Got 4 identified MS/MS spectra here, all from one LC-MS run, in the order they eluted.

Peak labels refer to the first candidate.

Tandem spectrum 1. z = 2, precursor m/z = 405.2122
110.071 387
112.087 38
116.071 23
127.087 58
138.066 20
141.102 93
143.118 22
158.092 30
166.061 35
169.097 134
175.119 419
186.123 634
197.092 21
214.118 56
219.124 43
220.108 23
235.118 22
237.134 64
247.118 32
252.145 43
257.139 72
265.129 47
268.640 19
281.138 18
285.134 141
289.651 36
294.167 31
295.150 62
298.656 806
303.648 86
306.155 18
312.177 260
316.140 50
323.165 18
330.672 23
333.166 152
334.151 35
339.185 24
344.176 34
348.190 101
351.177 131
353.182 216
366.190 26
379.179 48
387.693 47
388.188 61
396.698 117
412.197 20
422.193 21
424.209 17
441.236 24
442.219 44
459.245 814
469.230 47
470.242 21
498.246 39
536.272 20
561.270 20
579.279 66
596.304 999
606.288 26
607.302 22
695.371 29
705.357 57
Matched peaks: y1 +R 175.119, y2 +H 312.177, y3 +F 459.245, y4 +H 596.304, y4++ 298.656, y5 +V 695.371, y5++ 348.190, b2 +NV 214.118, b3 +H 351.177, b4 +F 498.246, y1-NH3 158.092, y2-H2O 294.167, y2-NH3 295.150, y3-H2O 441.236, y3-NH3 442.219, y4-NH3 579.279, b2-NH3 197.092, b3-H2O 333.166, b3-NH3 334.151, a2 186.123, precursor-NH3++ 396.698, internal-VH 237.134, internal-HF-CO 257.139, internal-HF 285.134, internal-HFH 422.193, H immonium 110.071, R-NH3 immonium 112.087
Leading candidate: NVHFHR
Match confidence: 0.98
Molecular formula: C36H52N14O8
Source protein: Calcium/calmodulin-dependent protein kinase type II subunit delta (CAMK2D, Q13557)

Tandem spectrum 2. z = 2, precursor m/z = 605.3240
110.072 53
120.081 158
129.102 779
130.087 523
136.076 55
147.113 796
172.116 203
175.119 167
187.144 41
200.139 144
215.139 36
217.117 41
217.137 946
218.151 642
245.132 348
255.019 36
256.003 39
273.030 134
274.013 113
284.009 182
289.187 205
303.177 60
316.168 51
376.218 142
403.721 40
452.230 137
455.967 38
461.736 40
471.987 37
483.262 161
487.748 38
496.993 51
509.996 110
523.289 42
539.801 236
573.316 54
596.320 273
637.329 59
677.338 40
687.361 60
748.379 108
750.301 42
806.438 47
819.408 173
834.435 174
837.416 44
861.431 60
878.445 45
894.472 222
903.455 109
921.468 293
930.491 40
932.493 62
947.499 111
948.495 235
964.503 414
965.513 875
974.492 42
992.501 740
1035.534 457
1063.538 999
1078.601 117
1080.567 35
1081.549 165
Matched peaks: y1 +K 147.113, y2 +A 218.151, y3 +A 289.187, y4 +S 376.218, y5 +F 523.289, y6 +N 637.329, y8 +TR 894.472, y9 +A 965.513, y9++ 483.262, y10 +L 1078.601, y10++ 539.801, b2 +ML 245.132, b3 +A 316.168, b5 +TR 573.316, b6 +N 687.361, b7 +F 834.435, b8 +S 921.468, b9 +A 992.501, b10 +A 1063.538, y1-H2O 129.102, y1-NH3 130.087, y2-H2O 200.139, y9-H2O 947.499, y9-NH3 948.495, b8-H2O 903.455, b8-H2O++ 452.230, b9-H2O 974.492, b9-H2O++ 487.748, a2 217.137, a7 806.438, a9 964.503, precursor-H2O++ 596.320, F immonium 120.081
Leading candidate: MLATRNFSAAK
Match confidence: 0.99
Molecular formula: C52H88N16O15S
Source protein: Calcium/calmodulin-dependent protein kinase type II subunit delta (CAMK2D, Q13557)

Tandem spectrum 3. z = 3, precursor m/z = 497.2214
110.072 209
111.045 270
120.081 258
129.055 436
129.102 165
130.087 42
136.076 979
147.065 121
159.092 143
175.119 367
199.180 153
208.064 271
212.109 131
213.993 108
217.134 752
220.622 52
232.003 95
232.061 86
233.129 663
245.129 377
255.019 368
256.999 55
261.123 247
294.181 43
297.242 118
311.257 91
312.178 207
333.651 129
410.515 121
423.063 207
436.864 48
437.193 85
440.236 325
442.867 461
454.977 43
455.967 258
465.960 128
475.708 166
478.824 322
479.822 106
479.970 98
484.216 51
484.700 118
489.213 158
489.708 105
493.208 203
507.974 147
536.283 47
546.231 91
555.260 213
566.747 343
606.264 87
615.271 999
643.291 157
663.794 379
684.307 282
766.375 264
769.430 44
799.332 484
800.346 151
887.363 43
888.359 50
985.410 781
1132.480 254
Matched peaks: y1 +R 175.119, y2 +H 312.178, y3 +Q 440.236, y3++ 220.622, y4 +D 555.260, y5 +E 684.307, y6 +D 799.332, y7 +W 985.410, y7++ 493.208, y8 +F 1132.480, y8++ 566.747, y9++ +P 615.271, y9+++ 410.515, y10++ +P 663.794, y10+++ 442.867, b2 +YP 261.123, y3-NH3++ 212.109, y5-H2O++ 333.651, y7-NH3++ 484.700, y9-H2O++ 606.264, a2 233.129, internal-PF-CO 217.134, internal-PF 245.129, internal-PFWD 546.231, internal-PPFWD 643.291, H immonium 110.072, F immonium 120.081, Y immonium 136.076, W immonium 159.092
Leading candidate: YPPFWDEDQHR
Match confidence: 0.99
Molecular formula: C69H88N18O20

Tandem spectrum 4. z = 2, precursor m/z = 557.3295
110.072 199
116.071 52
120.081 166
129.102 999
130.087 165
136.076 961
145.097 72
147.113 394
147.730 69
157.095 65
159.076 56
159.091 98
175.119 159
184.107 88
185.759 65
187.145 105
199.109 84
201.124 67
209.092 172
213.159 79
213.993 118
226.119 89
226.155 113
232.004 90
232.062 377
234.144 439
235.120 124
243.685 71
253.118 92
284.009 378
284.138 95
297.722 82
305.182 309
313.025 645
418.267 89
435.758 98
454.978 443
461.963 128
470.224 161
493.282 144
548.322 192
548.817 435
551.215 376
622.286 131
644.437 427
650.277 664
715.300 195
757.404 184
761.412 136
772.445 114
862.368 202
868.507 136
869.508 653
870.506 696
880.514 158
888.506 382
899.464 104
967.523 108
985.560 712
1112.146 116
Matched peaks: y1 +K 147.113, y2 +S 234.144, y3 +A 305.182, y4 +L 418.267, y6 +LL 644.437, y8 +EN[+0.9840] 888.506, y9 +P 985.560, y9++ 493.282, b2 +KP 226.155, b4 +EN[+0.9840] 470.224, b8 880.514, y1-H2O 129.102, y1-NH3 130.087, precursor-H2O++ 548.322, precursor-NH3++ 548.817
Leading candidate: KPEN[+0.9840]LLLASK
Match confidence: 0.99
Molecular formula: C50H88N12O16

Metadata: The origin of the sample is Homo sapiens. How were the ions fragmented? By HCD.